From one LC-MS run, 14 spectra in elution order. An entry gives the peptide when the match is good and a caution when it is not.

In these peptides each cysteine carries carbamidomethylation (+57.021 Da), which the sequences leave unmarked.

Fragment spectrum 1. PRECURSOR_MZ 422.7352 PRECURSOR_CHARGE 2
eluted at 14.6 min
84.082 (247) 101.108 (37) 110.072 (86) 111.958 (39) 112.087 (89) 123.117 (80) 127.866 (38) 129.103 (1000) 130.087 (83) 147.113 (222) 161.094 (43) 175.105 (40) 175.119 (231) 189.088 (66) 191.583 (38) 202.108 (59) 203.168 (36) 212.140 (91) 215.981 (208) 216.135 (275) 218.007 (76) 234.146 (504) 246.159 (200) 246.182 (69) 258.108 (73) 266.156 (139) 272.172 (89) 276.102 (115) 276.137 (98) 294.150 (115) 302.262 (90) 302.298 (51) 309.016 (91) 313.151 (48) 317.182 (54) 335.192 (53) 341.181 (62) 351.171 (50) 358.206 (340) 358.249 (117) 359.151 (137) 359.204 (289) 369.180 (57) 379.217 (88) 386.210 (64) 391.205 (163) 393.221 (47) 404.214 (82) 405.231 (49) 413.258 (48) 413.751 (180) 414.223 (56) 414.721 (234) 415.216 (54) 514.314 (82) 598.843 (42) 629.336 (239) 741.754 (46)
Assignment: SKDKNPR - 0.90
Precursor mass error: -0.5 ppm; Neutral mass: 843.456 Da
What each peak is:
84.082 imm(K-NH3)
101.108 imm(K)
112.087 imm(R-NH3)
175.119 y1
216.135 b2
272.172 y2
313.151 b3-H2O
379.217 y6 2+
414.223 p-NH3 2+
514.314 y4
629.336 y5

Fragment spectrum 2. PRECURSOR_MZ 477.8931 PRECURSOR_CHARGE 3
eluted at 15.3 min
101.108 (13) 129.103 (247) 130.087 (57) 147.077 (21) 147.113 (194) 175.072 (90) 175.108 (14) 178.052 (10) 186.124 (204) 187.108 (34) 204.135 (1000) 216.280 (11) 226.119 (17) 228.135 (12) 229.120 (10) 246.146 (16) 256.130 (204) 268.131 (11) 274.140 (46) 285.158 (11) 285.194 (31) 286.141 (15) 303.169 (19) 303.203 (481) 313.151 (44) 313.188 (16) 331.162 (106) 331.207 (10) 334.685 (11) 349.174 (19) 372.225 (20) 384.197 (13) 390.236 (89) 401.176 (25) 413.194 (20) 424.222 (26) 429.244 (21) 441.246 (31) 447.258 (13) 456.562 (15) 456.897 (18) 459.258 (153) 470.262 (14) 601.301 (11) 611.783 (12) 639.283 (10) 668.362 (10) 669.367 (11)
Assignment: REDTHKM(ox)ADANK - 0.60; alternatively something else - 0.40
Neutral mass: 1430.657 Da
What each peak is:
101.108 imm(K)
129.103 y1-H2O
130.087 y1-NH3
147.113 y1
384.197 b6 2+
401.176 b3
456.562 p-CH4SO 3+
456.897 p-CH4SO 3+ iso1
639.283 b5

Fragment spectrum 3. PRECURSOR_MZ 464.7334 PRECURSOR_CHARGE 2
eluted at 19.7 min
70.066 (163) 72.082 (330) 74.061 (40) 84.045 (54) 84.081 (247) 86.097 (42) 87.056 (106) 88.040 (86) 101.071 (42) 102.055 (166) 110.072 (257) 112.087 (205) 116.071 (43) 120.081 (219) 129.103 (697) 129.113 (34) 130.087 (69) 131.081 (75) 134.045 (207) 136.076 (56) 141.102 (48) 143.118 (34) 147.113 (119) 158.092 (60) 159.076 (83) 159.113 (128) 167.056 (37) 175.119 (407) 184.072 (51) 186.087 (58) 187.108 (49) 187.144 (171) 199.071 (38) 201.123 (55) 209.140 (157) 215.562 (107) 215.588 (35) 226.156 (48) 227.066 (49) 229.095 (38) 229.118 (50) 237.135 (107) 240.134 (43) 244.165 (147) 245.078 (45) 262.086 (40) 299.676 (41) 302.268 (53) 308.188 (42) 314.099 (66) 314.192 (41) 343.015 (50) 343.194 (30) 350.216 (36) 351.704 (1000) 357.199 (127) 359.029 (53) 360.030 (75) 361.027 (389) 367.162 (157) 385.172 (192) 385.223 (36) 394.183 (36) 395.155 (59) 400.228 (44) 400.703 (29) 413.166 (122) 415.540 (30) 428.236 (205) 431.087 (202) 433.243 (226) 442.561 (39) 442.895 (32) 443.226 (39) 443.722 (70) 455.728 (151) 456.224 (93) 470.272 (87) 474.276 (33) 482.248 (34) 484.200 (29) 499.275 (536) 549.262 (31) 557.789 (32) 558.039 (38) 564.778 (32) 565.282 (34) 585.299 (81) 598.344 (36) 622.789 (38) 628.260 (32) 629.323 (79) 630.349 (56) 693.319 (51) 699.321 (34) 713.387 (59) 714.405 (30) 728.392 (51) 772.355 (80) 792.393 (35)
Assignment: (pyro)-QDSVANRR - 0.65; alternatively something else - 0.35
Neutral mass: 927.452 Da
What each peak is:
72.082 imm(V)
84.045 a1
87.056 imm(N)
88.040 imm(D)
101.071 imm(Q)
112.087 imm(R-NH3)
129.113 imm(R)
158.092 y1-NH3
175.119 y1
199.071 a2
227.066 b2
299.676 y5-NH3 2+
308.188 y5 2+
314.099 b3
314.192 y2-NH3
343.194 y6-NH3 2+
351.704 y6 2+
385.172 a4
395.155 b4-H2O
400.703 y7-NH3 2+
413.166 b4
428.236 y3-NH3
455.728 p-H2O 2+
456.224 p-NH3 2+
484.200 b5
499.275 y4-NH3
598.344 y5-NH3

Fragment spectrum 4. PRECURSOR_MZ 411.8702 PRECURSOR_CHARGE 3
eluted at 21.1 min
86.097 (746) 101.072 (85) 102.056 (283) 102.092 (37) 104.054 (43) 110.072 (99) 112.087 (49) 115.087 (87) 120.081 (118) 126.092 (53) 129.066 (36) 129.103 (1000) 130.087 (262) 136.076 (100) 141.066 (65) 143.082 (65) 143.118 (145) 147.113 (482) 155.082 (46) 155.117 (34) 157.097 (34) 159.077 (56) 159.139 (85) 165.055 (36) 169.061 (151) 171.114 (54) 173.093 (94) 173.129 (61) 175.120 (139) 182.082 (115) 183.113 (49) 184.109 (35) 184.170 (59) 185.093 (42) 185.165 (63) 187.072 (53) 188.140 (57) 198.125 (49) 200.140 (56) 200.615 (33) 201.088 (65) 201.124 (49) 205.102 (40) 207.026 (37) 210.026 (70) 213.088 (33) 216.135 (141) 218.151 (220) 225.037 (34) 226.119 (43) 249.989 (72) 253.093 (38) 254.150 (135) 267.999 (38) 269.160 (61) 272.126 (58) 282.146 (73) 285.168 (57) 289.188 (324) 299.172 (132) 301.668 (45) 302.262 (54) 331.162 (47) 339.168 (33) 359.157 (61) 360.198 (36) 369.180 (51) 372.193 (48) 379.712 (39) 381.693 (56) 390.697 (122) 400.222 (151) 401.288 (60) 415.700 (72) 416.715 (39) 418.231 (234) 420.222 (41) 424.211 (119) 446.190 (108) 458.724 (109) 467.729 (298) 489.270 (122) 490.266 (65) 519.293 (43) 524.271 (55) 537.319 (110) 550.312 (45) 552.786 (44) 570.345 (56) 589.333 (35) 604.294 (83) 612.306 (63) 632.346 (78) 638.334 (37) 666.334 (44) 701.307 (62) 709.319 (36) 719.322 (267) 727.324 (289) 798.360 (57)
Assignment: EGASK(me)EEAEAAK - 0.98
Precursor mass error: +0.3 ppm; Neutral mass: 1232.589 Da
What each peak is:
102.056 a1
129.103 y1-H2O
130.087 y1-NH3
147.113 y1
159.077 a2
169.061 b2-H2O
187.072 b2
200.140 y2-H2O
200.615 y4-H2O 2+
201.124 y2-NH3
218.151 y2
272.126 int AEA
289.188 y3
400.222 y4-H2O
418.231 y4
489.270 y5
524.271 y10 2+
552.786 y11 2+
727.324 b7-H2O
798.360 b8-H2O

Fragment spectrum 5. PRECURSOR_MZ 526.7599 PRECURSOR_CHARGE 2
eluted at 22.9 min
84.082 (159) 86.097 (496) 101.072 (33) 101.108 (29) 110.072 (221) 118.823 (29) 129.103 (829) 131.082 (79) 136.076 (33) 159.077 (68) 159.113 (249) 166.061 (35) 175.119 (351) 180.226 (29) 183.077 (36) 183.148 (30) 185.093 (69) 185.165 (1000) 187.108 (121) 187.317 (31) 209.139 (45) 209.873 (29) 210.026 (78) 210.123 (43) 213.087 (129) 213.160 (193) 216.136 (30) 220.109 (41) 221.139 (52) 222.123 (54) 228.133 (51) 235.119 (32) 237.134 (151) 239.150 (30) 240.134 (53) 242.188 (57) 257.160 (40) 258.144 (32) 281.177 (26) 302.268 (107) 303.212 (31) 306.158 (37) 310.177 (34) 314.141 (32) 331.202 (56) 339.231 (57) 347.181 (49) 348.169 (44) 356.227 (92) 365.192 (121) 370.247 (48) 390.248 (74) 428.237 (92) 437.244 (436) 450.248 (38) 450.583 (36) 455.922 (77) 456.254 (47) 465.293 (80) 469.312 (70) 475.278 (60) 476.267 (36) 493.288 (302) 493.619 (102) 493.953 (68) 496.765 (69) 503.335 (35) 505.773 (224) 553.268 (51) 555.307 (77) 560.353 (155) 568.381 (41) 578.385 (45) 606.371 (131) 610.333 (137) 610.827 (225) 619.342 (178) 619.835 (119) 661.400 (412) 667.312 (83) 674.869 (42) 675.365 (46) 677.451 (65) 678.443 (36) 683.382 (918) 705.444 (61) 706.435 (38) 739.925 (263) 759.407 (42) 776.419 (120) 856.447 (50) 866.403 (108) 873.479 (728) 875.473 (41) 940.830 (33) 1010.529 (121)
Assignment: SVAQNYGTGR - 0.25; alternatively something else - 0.75
Neutral mass: 1051.505 Da
What each peak is:
101.072 imm(Q)
136.076 imm(Y)
159.113 a2
175.119 y1
187.108 b2
240.134 b3-H2O
258.144 b3
553.268 y5
667.312 y6
866.403 y8
Likely co-fragmented peptide: VLKQVHPDTGISKR/3 at m/z 526.64, with b2 213.160, y2 303.212, b4 469.312, y5 560.353, b5 568.381, y6 661.400, y7 776.419, y8 873.479, y9 1010.529

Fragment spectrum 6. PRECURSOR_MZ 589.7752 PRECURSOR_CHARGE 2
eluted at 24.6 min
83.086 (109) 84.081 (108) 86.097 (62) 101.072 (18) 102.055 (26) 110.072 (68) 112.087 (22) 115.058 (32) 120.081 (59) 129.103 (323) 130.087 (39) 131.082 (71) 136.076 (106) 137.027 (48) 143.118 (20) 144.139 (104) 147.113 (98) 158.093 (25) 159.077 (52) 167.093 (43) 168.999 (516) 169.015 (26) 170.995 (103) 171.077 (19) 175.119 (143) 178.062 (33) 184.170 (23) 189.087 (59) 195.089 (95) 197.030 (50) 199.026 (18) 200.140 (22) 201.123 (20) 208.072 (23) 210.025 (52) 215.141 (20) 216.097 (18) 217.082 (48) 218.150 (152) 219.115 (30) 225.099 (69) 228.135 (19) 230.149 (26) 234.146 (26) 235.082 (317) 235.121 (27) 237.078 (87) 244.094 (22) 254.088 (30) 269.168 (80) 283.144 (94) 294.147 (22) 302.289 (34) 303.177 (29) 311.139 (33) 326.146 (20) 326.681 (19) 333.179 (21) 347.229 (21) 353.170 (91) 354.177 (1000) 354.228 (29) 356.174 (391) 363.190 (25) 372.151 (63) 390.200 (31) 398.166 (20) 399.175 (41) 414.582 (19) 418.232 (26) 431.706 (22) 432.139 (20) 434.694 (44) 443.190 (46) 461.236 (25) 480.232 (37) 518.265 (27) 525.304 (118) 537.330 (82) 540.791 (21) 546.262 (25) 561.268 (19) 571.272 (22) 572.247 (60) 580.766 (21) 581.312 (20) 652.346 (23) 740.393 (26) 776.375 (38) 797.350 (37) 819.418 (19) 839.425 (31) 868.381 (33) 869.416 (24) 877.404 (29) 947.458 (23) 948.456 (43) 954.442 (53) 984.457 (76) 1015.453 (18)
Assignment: unknown
Neutral mass: 1177.536 Da

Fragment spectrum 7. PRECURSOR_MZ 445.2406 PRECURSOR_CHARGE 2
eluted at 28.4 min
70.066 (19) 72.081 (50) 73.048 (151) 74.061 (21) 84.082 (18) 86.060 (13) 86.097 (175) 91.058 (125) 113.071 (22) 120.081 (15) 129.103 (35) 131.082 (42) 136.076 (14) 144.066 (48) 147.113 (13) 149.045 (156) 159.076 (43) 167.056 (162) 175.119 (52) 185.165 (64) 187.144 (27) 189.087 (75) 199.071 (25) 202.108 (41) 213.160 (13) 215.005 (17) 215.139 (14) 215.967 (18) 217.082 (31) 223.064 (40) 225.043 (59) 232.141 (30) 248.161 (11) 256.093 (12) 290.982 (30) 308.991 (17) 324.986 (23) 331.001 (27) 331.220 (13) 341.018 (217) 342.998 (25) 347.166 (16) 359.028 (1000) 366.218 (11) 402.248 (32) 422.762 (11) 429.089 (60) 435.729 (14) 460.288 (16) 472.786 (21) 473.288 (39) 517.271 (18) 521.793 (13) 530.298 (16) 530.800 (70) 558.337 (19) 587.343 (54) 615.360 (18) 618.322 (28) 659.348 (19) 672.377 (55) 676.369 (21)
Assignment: SLTAGLDGR - 0.40; alternatively something else - 0.60
Neutral mass: 888.467 Da
What each peak is:
74.061 imm(T)
86.097 imm(L/I)
175.119 y1
232.141 y2
347.166 y3
517.271 y5

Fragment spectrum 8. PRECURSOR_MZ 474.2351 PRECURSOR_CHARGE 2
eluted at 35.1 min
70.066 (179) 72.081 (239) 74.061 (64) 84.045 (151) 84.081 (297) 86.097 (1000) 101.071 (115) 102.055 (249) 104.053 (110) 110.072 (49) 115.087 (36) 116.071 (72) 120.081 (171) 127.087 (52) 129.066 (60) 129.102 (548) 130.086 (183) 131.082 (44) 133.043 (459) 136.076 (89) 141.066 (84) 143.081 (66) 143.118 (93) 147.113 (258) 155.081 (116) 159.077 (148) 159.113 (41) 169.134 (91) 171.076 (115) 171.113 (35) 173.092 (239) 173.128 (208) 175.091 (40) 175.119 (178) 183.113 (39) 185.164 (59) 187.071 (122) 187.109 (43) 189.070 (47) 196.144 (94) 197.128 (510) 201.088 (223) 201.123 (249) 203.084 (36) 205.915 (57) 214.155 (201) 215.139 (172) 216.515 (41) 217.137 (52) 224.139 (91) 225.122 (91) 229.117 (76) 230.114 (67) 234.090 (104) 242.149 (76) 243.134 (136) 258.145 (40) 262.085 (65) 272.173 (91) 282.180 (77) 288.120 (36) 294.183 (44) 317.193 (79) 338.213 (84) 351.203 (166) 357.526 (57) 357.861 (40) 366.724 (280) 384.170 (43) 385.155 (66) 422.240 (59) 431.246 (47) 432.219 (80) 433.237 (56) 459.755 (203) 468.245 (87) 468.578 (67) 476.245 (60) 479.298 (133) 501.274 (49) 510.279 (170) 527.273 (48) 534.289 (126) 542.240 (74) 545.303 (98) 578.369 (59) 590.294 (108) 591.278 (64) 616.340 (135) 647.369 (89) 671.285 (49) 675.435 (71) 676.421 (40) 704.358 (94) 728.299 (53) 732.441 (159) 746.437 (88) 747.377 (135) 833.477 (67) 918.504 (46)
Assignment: EAMEAVAAR - 0.30; alternatively EAMEAQIR - 0.05; alternatively something else - 0.65
Neutral mass: 946.456 Da
What each peak is (first sequence):
72.081 imm(V)
84.045 imm(E-H2O)
102.055 a1
104.053 imm(M)
173.092 a2
175.119 y1
201.088 b2
317.193 y3
616.340 y6
747.377 y7
Likely co-fragmented peptide: QLCTGEGPVKGFK/3 at m/z 474.25, with y1 147.113, b2 242.149, y2 294.183, y3 351.203, y4 479.298, y5 578.369, y7 732.441, y9 918.504

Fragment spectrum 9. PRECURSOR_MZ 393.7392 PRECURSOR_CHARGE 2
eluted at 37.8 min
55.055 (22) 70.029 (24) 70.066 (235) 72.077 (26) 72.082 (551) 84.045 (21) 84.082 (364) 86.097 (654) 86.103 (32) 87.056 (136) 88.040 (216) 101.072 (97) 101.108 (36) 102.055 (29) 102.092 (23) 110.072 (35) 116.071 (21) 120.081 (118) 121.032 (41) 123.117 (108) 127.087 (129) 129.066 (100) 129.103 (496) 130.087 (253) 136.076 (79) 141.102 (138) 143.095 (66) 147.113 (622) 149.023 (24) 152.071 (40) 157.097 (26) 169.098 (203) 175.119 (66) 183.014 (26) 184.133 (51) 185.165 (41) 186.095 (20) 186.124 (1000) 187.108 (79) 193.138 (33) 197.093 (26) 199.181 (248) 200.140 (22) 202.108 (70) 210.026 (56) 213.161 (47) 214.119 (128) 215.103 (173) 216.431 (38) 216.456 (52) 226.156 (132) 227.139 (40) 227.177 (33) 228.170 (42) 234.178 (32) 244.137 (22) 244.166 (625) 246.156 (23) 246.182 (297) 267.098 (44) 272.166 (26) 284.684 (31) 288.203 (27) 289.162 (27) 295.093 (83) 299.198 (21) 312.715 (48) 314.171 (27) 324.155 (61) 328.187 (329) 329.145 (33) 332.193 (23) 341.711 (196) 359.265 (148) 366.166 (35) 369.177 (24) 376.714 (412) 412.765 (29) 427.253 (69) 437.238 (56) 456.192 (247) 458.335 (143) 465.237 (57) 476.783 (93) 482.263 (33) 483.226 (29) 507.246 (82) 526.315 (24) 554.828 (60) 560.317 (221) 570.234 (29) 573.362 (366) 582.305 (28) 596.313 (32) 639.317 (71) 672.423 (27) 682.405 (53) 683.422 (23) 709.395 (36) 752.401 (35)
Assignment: NVDVLVK - 0.95
Precursor mass error: -1.1 ppm; Neutral mass: 785.464 Da
What each peak is:
72.082 imm(V)
84.082 imm(K-NH3)
86.097 imm(L/I)
87.056 a1
88.040 imm(D)
101.108 imm(K)
129.103 y1-H2O
130.087 y1-NH3
147.113 y1
186.124 a2
197.093 b2-NH3
214.119 b2
228.170 y2-H2O
246.182 y2
314.171 int VDV
328.187 int DVL
329.145 b3
359.265 y3
427.253 int VDVL
458.335 y4
573.362 y5

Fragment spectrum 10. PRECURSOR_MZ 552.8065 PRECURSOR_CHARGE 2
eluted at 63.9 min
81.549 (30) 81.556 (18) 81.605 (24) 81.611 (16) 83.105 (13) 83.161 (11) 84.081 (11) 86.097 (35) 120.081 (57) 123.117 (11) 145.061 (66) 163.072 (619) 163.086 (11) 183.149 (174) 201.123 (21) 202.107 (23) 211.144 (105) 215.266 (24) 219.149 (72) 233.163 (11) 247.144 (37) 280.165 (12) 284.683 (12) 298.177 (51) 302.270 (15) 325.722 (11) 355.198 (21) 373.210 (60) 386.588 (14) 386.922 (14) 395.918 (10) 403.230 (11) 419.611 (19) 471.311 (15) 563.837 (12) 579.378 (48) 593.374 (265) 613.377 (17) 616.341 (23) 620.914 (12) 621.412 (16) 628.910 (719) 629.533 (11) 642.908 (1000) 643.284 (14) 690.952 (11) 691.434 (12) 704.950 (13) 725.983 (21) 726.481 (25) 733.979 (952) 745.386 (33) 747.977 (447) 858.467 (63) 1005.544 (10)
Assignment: FVIEQALER - 0.30; alternatively something else - 0.70
Neutral mass: 1103.598 Da
What each peak is:
86.097 imm(L/I)
120.081 imm(F)
219.149 a2
247.144 b2
616.341 y5
745.386 y6
858.467 y7

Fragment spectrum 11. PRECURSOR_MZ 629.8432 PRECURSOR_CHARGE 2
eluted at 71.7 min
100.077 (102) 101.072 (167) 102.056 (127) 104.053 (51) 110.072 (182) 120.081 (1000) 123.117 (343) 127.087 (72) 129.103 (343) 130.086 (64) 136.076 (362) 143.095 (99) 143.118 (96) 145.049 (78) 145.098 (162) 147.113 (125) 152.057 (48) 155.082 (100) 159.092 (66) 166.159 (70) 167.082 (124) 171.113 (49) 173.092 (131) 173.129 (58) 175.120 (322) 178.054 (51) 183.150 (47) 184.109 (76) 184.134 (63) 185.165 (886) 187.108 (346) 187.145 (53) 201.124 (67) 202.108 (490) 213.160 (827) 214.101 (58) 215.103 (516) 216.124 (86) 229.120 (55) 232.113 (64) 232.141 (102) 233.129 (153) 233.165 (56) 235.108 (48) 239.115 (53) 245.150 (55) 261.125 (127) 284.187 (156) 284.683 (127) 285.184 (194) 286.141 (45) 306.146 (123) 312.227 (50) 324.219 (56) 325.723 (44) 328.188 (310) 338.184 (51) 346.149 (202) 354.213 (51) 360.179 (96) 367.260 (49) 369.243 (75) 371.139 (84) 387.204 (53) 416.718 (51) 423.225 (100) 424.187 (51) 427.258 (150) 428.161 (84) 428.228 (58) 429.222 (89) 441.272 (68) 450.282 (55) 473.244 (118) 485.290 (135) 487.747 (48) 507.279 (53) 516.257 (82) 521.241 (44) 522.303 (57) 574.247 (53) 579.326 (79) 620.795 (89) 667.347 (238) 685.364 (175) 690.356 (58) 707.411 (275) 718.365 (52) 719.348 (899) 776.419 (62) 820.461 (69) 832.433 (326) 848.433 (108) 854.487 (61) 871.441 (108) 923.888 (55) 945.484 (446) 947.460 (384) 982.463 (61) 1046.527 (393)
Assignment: unknown
Neutral mass: 1257.672 Da

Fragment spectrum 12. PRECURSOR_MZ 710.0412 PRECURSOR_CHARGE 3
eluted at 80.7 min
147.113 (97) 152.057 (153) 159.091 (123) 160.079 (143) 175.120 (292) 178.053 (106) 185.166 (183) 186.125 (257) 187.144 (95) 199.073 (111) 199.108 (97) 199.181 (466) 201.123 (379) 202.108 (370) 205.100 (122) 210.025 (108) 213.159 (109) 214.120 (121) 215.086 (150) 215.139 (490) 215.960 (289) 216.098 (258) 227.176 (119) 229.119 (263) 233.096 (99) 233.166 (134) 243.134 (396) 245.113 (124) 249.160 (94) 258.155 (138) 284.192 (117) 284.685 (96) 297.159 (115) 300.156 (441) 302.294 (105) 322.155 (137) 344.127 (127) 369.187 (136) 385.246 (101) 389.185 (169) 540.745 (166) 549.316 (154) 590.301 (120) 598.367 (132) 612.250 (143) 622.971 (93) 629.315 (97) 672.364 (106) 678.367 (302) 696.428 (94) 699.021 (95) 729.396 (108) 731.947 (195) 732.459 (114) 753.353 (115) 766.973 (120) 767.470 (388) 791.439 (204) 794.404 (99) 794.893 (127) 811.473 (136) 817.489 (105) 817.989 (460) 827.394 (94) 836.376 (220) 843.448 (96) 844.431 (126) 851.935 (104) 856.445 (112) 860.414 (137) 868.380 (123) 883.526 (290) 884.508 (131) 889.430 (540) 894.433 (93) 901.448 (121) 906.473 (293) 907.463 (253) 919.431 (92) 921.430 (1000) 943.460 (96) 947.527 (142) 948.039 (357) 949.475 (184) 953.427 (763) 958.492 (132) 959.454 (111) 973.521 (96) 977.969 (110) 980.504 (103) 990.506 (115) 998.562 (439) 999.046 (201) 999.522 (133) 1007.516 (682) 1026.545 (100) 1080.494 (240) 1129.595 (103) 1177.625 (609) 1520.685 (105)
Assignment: GLGLGCARALAGAGVDVVMNAR - 0.25; alternatively AANMICAVLRNGERLAAAAR - 0.15; alternatively something else - 0.60
Neutral mass: 2127.102 Da
What each peak is (first sequence):
175.120 y1
590.301 y5
629.315 b7
672.364 y14 2+
856.445 b9
943.460 y9-NH3

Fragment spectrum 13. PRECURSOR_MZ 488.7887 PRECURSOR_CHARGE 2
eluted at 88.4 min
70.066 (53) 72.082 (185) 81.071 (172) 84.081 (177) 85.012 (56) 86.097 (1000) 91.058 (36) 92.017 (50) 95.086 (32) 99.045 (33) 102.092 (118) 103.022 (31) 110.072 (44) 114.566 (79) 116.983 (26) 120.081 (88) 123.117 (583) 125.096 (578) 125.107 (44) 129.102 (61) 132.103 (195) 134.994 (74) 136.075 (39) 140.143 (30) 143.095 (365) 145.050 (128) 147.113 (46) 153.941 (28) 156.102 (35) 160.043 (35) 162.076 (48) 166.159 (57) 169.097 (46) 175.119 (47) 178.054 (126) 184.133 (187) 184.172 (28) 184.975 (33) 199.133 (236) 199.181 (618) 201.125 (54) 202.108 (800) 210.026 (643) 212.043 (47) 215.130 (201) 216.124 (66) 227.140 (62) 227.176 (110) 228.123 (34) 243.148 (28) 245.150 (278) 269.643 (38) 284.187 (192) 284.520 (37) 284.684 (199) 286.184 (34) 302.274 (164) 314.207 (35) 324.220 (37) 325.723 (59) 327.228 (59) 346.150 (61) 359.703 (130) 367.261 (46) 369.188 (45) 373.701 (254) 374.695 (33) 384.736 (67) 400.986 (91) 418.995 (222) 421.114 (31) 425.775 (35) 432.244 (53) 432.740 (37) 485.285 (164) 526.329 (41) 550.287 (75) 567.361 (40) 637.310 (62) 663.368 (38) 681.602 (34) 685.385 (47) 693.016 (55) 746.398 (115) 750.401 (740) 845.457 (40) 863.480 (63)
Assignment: none found
Neutral mass: 975.563 Da

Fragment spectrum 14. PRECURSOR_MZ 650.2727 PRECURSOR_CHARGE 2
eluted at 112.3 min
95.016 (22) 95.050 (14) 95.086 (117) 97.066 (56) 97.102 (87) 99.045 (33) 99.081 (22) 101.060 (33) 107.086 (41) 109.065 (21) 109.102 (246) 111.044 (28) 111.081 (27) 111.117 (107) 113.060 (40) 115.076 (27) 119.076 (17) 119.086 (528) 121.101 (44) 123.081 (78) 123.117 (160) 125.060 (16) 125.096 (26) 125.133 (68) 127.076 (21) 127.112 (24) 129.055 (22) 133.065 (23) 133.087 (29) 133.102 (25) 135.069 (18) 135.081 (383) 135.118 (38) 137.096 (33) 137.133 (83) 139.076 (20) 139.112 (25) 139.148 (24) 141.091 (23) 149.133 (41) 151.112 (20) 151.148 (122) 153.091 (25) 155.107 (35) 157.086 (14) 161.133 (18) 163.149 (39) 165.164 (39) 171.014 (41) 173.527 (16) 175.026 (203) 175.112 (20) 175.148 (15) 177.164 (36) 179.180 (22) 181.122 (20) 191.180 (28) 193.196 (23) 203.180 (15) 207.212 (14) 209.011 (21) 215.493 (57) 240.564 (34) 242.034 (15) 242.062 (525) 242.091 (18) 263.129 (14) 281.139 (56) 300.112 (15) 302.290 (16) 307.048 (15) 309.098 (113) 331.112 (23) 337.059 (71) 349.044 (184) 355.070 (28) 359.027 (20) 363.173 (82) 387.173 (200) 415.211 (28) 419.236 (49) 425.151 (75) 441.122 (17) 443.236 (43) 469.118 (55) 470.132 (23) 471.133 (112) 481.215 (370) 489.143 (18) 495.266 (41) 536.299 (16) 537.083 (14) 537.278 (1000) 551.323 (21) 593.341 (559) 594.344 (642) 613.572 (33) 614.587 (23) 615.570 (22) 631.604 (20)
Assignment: not identified
Neutral mass: 1298.531 Da

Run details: The proteins were cleaved with trypsin. Tandem mass spectra were obtained on Q Exactive HF-X by means of HCD fragmentation.